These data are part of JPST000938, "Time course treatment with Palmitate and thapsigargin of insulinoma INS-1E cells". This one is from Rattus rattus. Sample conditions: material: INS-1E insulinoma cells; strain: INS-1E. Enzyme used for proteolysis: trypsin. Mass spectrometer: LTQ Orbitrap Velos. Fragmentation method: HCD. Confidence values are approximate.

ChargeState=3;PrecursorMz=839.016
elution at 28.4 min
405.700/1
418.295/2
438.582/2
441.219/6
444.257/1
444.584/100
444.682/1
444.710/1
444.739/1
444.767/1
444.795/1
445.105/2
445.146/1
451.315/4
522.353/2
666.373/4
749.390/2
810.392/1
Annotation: 749.390 b4+ | 418.295 b1+
Possible sequences:
#1 [iTRAQ8plex]-LC[Carbamidomethyl]NGIQDC[Carbamidomethyl]M[Oxidation]DGSDEGAHC[Carbamidomethyl]R (tentative)
Observed mass: 2514.026 Da